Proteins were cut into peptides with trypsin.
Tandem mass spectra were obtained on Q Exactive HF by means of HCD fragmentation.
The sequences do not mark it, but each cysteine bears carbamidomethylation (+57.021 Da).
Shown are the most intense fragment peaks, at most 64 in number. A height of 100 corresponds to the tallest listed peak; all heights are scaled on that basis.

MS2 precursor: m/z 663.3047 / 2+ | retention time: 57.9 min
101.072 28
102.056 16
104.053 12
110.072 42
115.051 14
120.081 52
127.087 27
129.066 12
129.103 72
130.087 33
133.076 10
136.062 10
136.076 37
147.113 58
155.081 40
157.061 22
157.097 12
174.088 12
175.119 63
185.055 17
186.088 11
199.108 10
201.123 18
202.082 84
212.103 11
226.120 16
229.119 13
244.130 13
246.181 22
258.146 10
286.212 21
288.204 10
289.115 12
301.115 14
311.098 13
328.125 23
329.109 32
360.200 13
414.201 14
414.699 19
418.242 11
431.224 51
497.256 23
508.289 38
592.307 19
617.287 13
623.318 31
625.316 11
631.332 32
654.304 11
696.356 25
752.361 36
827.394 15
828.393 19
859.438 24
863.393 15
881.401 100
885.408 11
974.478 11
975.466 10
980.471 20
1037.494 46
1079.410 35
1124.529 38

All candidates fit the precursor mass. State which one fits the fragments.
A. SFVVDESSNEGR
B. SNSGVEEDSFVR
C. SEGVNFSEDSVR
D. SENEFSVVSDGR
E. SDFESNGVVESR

B fits best.

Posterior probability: 0.99
Peak assignments: 175.119 y1+ +R; 508.289 y4+ +SFV; 623.318 y5+ +D; 752.361 y6+ +E; 881.401 y7+ +E; 980.471 y8+ +V; 1037.494 y9+ +G; 1124.529 y10+ +S; 202.082 b2+ +SN; 289.115 b3+ +S; 863.393 y7-H2O+; 185.055 b2-NH3+; 328.125 b4-H2O+; 329.109 b4-NH3+; 174.088 a2+; 654.304 precursor-H2O++; 226.120 internal SGV-H2O; 244.130 internal SGV; 102.056 E immonium; 120.081 F immonium